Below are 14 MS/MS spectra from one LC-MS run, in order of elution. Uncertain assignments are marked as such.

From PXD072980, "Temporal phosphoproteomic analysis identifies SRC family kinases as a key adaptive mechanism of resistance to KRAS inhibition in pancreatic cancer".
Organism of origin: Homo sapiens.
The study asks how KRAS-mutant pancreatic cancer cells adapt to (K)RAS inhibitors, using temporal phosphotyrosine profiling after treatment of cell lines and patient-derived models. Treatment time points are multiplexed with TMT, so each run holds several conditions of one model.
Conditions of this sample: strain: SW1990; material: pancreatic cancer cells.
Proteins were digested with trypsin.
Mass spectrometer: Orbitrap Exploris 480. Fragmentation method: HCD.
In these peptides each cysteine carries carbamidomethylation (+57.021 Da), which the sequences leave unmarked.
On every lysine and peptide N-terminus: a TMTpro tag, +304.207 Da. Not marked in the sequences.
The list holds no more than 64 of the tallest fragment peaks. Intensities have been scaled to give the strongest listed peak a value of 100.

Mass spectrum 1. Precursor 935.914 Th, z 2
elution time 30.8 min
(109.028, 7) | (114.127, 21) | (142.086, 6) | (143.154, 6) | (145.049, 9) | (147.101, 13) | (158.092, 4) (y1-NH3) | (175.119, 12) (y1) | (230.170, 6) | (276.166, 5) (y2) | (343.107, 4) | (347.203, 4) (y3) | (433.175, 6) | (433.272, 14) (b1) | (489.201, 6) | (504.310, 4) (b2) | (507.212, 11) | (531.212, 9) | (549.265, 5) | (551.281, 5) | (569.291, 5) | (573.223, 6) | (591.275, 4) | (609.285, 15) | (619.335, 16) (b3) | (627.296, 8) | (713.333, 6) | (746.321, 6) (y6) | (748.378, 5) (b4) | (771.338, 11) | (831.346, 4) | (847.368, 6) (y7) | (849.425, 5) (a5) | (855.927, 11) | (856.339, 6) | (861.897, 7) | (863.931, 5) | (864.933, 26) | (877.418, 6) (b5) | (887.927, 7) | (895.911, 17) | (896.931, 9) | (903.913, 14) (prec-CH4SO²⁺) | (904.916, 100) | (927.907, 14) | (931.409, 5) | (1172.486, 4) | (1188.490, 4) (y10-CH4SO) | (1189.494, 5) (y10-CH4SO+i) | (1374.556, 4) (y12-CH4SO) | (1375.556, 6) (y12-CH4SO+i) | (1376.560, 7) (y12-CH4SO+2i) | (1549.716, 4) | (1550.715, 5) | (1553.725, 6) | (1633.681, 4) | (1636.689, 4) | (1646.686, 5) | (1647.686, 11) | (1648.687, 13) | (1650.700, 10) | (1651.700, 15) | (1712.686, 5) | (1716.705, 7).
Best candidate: QADEEM(+15.99)TGY(+79.97)VATR (confidence 90%)
Molecular formula: C68[13C]7H121N18[15N]2O31PS | Calculated monoisotopic mass: 1869.8141 Da | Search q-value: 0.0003 | From protein: Mitogen-activated protein kinase 11 (MAPK11, Q15759) | Species: Homo sapiens | Order not shown by the fragments: G8-V10

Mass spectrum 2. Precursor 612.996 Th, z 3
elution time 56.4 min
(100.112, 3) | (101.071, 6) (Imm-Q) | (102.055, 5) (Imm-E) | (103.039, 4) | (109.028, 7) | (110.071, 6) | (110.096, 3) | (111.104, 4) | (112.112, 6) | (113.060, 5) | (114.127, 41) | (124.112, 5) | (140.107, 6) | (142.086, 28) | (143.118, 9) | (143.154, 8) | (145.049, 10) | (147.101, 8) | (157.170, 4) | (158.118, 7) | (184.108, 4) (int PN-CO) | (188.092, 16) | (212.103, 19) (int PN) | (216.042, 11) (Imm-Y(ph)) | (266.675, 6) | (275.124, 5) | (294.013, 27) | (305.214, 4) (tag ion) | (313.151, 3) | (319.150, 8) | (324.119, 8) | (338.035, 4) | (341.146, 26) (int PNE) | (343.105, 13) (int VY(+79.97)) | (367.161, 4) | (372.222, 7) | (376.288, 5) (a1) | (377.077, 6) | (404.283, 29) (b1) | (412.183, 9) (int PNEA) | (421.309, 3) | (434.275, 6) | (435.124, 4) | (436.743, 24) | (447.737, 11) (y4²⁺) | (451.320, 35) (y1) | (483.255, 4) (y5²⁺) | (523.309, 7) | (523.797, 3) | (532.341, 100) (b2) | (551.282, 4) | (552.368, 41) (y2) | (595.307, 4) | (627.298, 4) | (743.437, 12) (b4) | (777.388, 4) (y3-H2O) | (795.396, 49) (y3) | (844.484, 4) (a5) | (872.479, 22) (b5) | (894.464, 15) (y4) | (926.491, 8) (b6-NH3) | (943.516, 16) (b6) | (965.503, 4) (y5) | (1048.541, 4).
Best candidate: VQPNEAVY(+79.97)TK (confidence 99%)
Molecular formula: C67[13C]14H132N15[15N]4O26P | Calculated monoisotopic mass: 1835.9680 Da | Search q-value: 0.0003 | From protein: Glucose-6-phosphate 1-dehydrogenase (G6PD, P11413) | Species: Homo sapiens | Order not shown by the fragments: P3-N4

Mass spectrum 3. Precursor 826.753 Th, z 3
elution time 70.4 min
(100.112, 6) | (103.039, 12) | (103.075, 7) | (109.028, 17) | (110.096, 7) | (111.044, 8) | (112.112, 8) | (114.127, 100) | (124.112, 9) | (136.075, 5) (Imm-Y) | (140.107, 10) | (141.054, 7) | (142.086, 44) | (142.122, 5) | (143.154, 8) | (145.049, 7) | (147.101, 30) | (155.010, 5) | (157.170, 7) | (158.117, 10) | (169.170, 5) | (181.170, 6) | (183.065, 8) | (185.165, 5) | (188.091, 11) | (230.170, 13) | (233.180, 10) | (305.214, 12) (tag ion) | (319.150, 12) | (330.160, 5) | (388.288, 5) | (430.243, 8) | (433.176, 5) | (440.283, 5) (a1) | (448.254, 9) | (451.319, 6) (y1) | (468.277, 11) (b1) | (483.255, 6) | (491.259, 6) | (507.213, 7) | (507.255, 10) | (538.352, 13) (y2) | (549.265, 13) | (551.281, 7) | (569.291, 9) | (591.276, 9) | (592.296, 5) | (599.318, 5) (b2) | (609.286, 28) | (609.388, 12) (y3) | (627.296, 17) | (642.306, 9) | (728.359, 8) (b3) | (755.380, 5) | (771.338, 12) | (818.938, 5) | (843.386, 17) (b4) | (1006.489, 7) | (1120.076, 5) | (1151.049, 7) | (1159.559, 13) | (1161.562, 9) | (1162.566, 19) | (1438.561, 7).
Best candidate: YMEDSTY(+79.97)YKASK (confidence 45%) / YMEDSTYY(+79.97)KASK (confidence 40%)

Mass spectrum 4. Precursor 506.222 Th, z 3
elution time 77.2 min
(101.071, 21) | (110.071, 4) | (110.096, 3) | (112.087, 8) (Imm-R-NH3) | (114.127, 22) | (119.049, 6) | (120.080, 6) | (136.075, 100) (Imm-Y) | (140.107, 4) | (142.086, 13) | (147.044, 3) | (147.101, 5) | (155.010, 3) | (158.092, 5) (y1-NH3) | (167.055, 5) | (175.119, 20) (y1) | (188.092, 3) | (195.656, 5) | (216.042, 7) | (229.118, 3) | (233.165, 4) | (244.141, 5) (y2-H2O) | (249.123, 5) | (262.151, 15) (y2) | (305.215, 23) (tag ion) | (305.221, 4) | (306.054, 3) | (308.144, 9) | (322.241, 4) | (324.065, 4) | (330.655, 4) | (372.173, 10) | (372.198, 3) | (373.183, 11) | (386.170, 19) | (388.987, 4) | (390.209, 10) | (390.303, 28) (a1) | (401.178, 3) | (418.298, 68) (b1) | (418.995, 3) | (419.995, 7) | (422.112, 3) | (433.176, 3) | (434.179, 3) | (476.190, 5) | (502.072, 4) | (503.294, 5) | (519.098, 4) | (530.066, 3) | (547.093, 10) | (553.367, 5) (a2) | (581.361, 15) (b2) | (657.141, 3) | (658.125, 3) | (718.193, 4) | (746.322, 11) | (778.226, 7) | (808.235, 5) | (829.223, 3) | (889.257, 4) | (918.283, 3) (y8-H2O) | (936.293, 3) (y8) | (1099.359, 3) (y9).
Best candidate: IYGPS(+79.97)DS(+79.97)ASR (confidence 65%) / IYGPSDS(+79.97)AS(+79.97)R (confidence 5%)

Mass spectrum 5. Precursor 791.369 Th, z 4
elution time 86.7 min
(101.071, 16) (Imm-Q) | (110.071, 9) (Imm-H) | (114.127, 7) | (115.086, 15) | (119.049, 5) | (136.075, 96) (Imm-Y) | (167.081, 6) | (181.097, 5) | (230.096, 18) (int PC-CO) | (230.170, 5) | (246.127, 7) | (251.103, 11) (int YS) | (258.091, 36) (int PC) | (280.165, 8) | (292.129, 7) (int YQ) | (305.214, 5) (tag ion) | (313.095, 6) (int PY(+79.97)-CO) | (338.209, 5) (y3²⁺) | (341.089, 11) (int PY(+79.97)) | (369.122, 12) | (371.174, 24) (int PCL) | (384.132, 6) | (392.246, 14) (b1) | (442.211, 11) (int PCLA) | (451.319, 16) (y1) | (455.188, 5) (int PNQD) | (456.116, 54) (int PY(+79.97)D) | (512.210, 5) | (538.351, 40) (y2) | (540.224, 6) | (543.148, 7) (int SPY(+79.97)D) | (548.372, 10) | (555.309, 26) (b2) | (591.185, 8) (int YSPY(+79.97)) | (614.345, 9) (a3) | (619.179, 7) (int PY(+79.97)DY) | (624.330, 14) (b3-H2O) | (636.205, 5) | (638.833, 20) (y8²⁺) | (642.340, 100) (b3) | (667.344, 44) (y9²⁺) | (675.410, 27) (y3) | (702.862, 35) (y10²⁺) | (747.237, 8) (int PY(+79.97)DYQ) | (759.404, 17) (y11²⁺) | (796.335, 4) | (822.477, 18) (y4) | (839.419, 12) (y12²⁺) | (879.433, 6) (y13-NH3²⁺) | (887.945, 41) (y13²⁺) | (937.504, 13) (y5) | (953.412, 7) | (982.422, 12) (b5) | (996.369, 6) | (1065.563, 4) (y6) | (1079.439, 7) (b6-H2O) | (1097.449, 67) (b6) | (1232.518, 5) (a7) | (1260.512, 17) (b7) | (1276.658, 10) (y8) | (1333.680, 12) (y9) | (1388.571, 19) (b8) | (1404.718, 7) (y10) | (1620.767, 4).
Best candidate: SYSPY(+79.97)DYQPCLAGPNQDFHSK (confidence 99%)
Molecular formula: C126[13C]14H203N30[15N]4O45PS | Calculated monoisotopic mass: 3161.4451 Da | From protein: Tensin-1 (TNS1, Q9HBL0) | Species: Homo sapiens | Order not shown by the fragments: P4-Y5, P14-N15

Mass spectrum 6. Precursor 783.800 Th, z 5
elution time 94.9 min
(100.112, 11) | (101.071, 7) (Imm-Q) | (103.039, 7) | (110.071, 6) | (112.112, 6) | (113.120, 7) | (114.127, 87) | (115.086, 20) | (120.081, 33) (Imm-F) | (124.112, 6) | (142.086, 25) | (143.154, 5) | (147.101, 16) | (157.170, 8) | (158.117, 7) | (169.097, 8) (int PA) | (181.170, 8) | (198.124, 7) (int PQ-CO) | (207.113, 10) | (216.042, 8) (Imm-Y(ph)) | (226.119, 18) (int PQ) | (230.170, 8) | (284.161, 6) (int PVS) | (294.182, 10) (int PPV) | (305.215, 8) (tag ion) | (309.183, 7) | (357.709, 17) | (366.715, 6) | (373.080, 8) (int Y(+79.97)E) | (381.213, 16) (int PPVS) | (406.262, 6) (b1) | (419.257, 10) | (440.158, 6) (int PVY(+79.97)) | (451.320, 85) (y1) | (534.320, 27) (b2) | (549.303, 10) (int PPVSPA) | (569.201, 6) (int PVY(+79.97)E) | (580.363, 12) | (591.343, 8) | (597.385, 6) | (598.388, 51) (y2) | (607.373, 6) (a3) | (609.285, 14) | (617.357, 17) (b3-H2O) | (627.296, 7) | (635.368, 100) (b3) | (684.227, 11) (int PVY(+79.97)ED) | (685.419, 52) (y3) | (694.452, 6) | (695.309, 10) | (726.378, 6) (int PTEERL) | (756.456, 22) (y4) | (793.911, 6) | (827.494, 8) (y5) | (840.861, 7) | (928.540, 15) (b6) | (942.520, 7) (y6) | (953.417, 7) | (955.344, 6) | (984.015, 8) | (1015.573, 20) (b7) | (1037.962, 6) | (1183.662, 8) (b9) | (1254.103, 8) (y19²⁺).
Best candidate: TQTPPVSPAPQPTEERLPSSPVY(+79.97)EDAASFK (confidence 55%) / TQTPPVSPAPQPTEERLPSS(+79.97)PVYEDAASFK (confidence 25%) / TQTPPVSPAPQPTEERLPS(+79.97)SPVYEDAASFK (confidence 5%)
From protein: Src substrate cortactin (CTTN, Q14247) | Species: Homo sapiens

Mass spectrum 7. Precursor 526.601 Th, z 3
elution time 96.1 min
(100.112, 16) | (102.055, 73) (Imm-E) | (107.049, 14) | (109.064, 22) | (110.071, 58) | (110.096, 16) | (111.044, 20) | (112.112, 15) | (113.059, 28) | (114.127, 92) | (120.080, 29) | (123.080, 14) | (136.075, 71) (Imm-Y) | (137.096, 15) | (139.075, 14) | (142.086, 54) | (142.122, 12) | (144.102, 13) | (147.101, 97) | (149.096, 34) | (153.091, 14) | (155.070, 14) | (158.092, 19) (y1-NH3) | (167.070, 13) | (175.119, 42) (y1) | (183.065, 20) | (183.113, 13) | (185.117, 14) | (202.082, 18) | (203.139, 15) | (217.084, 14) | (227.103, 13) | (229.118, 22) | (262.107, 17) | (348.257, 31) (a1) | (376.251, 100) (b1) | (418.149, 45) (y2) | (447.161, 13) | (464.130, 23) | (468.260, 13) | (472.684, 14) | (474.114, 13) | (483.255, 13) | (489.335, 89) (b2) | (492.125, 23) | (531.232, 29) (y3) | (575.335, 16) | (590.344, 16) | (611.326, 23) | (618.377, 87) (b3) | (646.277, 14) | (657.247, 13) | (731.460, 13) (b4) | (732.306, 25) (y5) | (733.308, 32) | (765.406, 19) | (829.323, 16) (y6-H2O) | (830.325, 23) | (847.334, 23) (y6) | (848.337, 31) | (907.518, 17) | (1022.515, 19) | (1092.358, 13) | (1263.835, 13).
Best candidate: ALELDSNLY(+79.97)R (confidence 99%)
Molecular formula: C60[13C]7H110N15[15N]2O24P | Calculated monoisotopic mass: 1576.7823 Da | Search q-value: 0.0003 | From protein: Myosin-9 (MYH9, P35579) | Species: Homo sapiens | Order not shown by the fragments: S6-N7

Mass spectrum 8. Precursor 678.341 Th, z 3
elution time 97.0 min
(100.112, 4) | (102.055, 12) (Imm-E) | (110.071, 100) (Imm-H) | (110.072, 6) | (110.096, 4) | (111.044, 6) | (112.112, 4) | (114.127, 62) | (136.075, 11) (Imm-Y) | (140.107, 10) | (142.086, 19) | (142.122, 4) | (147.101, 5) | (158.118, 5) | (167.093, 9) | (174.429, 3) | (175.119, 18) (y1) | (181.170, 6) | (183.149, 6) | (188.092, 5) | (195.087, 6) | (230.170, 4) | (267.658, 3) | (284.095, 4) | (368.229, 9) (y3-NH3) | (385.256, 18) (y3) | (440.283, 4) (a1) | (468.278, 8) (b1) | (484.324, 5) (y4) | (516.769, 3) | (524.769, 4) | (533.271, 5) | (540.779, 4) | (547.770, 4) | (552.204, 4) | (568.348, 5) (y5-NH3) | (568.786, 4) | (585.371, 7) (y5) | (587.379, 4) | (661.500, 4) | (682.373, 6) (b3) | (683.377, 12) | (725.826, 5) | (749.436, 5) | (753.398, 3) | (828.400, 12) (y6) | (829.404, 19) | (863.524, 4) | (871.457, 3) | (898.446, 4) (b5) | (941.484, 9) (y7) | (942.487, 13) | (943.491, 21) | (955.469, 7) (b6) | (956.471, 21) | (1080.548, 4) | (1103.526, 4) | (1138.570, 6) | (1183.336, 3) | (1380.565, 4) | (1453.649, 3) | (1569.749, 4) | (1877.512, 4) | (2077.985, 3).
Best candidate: YVDSEGHLY(+79.97)TVPIR (confidence 99%)
Molecular formula: C83[13C]7H139N20[15N]2O29P | Calculated monoisotopic mass: 2031.9991 Da | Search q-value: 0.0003 | From protein: Caveolin-1 (CAV1, Q03135) | Species: Homo sapiens | Order not shown by the fragments: V2-D3, S4-E5, P12-I13

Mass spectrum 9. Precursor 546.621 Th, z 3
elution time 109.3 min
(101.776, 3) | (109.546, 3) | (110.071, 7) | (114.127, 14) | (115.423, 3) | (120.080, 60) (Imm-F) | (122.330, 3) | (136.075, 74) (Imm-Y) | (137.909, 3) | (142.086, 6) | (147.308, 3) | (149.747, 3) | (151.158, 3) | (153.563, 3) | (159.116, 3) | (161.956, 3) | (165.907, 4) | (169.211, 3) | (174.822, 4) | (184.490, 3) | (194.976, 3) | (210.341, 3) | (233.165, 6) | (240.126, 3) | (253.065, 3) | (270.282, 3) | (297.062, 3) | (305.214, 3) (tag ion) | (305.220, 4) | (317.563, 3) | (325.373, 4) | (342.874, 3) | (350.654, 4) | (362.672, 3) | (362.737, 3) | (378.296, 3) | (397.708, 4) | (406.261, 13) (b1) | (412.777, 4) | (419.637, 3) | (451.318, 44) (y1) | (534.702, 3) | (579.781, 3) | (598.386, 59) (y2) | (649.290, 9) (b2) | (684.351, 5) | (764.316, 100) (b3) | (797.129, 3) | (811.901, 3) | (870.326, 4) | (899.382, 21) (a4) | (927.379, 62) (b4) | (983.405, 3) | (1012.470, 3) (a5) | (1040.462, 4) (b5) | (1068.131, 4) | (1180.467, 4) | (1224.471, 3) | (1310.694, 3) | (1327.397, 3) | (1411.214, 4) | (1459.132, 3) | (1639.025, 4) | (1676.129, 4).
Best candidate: TY(+79.97)DYLFK (confidence 99%)
Molecular formula: C63[13C]14H115N10[15N]4O22P | Calculated monoisotopic mass: 1636.8399 Da | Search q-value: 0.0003 | Order not shown by the fragments: none

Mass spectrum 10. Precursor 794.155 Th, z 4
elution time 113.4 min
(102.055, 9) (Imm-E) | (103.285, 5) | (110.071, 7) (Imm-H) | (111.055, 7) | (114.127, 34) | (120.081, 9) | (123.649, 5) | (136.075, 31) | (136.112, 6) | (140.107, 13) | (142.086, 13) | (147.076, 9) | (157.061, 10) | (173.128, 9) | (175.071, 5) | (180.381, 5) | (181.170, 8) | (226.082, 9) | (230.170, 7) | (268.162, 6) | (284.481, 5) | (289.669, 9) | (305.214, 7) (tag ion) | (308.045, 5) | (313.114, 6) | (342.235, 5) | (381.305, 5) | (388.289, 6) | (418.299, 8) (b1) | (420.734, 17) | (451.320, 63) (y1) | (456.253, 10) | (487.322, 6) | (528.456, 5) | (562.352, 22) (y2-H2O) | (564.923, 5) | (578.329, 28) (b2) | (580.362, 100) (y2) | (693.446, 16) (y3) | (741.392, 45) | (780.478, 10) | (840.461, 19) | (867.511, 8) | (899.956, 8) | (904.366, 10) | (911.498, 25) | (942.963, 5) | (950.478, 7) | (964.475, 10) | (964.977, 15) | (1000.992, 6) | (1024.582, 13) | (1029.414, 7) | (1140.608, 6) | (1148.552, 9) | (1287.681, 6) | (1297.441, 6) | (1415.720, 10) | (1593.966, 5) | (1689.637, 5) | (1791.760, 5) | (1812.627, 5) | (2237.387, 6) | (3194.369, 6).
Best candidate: ICDQWDALGSLT(+79.97)HSRREALEK (confidence 35%) / ICDQWDALGS(+79.97)LTHSRREALEK (confidence 30%) / ICDQWDALGSLTHS(+79.97)RREALEK (confidence 25%)
From protein: Alpha-actinin-4 (ACTN4, O43707) | Species: Homo sapiens
Looks chimeric with: LCYVALDFEQEM(+15.99)ATAASSSSLEK, charge 4, m/z 794.41; its peaks: b3 741.392, y4 780.478, b4 840.461, y5 867.511, b5 911.498, b6 1024.582, b9 1415.720

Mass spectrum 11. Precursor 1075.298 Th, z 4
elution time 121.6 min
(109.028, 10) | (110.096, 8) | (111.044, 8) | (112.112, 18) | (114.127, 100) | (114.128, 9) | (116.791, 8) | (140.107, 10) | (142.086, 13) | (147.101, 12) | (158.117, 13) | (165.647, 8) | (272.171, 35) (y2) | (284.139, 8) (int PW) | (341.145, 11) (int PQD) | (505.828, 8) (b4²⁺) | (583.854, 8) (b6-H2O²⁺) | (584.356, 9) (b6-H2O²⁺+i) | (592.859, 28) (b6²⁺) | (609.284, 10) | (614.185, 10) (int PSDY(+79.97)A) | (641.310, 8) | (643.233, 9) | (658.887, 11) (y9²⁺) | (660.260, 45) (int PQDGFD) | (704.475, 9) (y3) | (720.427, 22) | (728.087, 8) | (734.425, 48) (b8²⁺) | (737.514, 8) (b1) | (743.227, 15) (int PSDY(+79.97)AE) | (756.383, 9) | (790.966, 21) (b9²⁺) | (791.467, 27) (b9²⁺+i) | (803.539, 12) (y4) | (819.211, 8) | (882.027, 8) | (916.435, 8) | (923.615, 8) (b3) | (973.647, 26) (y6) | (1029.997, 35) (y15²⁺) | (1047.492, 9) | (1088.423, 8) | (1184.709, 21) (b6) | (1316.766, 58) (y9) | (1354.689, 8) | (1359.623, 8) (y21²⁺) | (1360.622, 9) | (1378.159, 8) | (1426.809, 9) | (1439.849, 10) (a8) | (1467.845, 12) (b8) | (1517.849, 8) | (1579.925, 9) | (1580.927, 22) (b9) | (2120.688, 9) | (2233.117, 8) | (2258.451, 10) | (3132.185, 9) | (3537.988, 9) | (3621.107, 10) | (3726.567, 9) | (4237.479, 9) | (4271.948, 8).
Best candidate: KSVSSSPWLPQDGFDPSDY(+79.97)AEPMDAVVKPR (confidence 90%)
Molecular formula: C171[13C]21H297N40[15N]6O60PS | Calculated monoisotopic mass: 4297.1588 Da | From protein: Rho GTPase-activating protein 35 (ARHGAP35, Q9NRY4) | Species: Homo sapiens | Order not shown by the fragments: S2-V3, P7-W8, P10-D15, P16-E21, P22-D24, A25-V26, P29-R30

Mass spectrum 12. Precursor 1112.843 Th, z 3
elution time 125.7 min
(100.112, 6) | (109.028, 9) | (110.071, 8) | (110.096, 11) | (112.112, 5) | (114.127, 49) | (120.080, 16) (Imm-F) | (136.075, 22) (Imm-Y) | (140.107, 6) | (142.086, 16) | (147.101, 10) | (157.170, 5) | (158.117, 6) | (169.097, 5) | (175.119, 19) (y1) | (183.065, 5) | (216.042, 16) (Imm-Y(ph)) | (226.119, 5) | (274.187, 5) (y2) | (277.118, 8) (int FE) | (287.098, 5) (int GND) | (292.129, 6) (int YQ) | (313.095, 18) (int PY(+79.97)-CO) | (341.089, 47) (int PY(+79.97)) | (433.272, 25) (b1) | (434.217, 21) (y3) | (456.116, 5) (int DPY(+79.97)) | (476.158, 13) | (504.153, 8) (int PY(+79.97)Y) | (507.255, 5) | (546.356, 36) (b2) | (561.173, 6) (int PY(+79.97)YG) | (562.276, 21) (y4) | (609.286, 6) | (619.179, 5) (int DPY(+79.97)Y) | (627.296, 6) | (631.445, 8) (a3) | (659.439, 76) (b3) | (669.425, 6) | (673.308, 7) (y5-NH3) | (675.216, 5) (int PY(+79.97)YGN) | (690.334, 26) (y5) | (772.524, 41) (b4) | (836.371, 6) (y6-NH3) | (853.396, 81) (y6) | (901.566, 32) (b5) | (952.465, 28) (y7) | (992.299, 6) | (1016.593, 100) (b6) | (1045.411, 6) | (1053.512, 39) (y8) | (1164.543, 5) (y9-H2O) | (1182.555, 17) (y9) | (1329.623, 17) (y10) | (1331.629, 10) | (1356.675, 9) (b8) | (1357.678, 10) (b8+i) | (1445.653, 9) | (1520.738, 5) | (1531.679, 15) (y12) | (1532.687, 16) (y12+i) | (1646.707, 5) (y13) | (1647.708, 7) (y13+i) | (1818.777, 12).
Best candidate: QLIIEDPY(+79.97)YGNDSDFETVYQQCVR (confidence 85%) / QLIIEDPYY(+79.97)GNDSDFETVYQQCVR (confidence 10%)
Molecular formula: C138[13C]7H216N33[15N]2O51PS | Calculated monoisotopic mass: 3335.5018 Da | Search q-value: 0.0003 | From protein: Low molecular weight phosphotyrosine protein phosphatase (ACP1, P24666) | Species: Homo sapiens | Order not shown by the fragments: P7-Y8, Y9-N11, S13-D14

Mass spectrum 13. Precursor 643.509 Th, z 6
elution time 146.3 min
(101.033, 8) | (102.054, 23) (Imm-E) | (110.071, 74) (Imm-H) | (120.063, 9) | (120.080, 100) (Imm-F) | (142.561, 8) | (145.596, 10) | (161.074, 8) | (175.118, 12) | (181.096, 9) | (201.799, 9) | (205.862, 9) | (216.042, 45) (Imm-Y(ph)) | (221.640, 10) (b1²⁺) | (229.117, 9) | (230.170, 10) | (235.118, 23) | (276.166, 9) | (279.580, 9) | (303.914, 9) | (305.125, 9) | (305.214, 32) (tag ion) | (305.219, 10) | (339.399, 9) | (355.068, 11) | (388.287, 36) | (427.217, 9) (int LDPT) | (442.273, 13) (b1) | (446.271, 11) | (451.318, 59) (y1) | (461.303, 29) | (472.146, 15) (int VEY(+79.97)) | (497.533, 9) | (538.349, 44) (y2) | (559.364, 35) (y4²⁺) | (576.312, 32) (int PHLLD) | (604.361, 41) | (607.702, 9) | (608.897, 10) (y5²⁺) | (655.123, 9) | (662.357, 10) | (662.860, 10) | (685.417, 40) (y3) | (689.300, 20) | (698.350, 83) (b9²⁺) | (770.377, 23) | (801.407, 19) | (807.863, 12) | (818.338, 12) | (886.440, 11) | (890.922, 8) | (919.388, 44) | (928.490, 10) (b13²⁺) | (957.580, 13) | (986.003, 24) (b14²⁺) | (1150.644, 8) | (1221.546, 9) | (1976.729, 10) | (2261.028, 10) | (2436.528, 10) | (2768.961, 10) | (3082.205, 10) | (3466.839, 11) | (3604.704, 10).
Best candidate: HGETFTFRDPHLLDPTVEY(+79.97)VKFSK (confidence 75%) / HGETFTFRDPHLLDPT(+79.97)VEYVKFSK (confidence 10%)
From protein: Breast cancer anti-estrogen resistance protein 3 (BCAR3, O75815) | Species: Homo sapiens

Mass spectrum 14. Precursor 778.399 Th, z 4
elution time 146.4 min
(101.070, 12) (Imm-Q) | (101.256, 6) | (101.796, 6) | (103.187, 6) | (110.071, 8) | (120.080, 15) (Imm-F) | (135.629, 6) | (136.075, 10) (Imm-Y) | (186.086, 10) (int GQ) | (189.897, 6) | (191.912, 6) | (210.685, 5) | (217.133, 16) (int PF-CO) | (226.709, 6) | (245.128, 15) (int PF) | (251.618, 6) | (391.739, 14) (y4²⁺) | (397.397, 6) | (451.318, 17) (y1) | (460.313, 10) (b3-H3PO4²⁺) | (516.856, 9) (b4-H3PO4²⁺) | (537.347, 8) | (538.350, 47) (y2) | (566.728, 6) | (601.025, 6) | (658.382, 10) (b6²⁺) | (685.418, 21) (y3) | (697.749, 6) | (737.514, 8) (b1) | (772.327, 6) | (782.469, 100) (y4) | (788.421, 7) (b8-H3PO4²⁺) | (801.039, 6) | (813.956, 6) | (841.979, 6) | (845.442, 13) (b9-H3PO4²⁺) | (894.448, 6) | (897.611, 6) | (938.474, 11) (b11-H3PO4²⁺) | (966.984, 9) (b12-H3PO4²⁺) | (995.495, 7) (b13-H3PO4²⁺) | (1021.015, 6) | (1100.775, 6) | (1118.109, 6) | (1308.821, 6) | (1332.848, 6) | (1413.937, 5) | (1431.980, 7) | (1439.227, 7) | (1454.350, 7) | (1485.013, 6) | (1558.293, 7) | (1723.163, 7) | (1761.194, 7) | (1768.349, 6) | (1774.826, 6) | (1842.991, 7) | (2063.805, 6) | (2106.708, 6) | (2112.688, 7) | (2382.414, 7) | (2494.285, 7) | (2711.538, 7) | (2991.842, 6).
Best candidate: KLS(+79.97)LGQY(+79.97)DNDAGGQLPFSK (confidence 99%)
Molecular formula: C114[13C]21H217N27[15N]6O45P2 | Calculated monoisotopic mass: 3109.5708 Da | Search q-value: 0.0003 | From protein: Tensin-3 (TNS3, Q68CZ2) | Species: Homo sapiens | Order not shown by the fragments: L2-Q6, Y7-L15